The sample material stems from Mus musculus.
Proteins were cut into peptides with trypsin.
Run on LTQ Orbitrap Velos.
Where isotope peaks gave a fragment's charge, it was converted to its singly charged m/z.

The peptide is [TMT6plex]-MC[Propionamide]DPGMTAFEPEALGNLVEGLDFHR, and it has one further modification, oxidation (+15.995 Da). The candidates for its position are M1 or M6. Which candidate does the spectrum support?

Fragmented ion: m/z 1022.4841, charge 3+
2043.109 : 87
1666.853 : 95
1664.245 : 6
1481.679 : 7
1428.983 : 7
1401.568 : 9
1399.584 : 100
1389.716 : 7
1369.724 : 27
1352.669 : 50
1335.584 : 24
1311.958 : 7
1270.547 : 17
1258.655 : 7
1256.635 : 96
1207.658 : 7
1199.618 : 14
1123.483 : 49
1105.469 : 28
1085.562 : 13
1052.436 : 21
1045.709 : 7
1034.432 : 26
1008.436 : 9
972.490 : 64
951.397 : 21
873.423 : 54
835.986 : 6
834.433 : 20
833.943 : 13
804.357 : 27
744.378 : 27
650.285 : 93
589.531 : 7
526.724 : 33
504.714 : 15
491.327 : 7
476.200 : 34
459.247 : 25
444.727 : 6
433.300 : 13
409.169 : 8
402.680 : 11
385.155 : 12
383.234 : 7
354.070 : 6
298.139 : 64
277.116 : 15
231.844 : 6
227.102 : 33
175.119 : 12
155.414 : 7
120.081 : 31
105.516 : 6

Judged by b3 at 650.285 and b5 at 804.357, the fit is to M6 and not to M1. The site is M6, that is, [TMT6plex]-MC[Propionamide]DPGM[Oxidation]TAFEPEALGNLVEGLDFHR.

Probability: 0.99
Peaks accounted for: 120.081 imm. F, 175.119 y1, 227.102 EP internal, 277.116 FE internal, 298.139 PEA internal, 459.247 y3, 650.285 b3, 744.378 y6, 804.357 b5, 873.423 y7, 951.397 b6, 972.490 y8, 1034.432 b7-H2O, 1052.436 b7, 1085.562 y9, 1105.469 b8-H2O, 1123.483 b8, 1199.618 y10, 1256.635 y11, 1270.547 b9, 1335.584 b10-CH4SO, 1369.724 y12, 1399.584 b10, 1666.853 y15